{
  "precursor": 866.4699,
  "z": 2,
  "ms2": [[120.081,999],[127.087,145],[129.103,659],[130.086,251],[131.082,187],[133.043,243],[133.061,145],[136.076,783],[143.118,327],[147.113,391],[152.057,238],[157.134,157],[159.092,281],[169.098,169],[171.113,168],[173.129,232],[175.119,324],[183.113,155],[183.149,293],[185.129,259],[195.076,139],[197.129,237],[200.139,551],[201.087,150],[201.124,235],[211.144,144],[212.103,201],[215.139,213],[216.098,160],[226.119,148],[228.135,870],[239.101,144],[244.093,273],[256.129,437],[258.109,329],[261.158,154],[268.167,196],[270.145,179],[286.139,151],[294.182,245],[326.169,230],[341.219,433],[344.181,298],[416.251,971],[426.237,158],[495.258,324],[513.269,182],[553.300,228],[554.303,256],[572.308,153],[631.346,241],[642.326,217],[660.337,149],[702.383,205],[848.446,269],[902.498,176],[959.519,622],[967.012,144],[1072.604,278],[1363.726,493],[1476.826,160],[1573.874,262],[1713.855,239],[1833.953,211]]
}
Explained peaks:
  147.113 y1
  416.251 y4
  631.346 y6
  702.383 y7
  902.498 y9
  959.519 y10
  1072.604 y11
  1363.726 y14
  1476.826 y15
  1573.874 y16
  256.129 b2
  426.237 b4
  513.269 b5
  660.337 b6
  129.103 y1-H2O
  130.086 y1-NH3
  495.258 b5-H2O
  642.326 b6-H2O
  131.082 a1
  228.135 a2
  341.219 a3
  143.118 int IG-CO
  157.134 int LA-CO
  169.098 int PA
  171.113 int IG
  173.129 int SL-CO
  183.113 int SL-H2O
  183.149 int PI-CO
  185.129 int LA
  201.124 int SL
  211.144 int PI
  216.098 int SQ
  226.119 int QP
  268.167 int PIG
  270.145 int PAT
  120.081 immonium F
Best hit: [+57.0215]-TPIGSFLGSLASQPATK (leaning)
Measured neutral mass: 1730.925 Da

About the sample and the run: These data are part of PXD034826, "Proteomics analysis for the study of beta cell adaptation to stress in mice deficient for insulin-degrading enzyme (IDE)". Taxon: Mus musculus. Sample details: strain: NOD; material: pancreatic islets. Digestion was done with trypsin. Measured on timsTOF. The peak lists were processed by MaxQuant, which moves fragments of known charge to their 1+ m/z.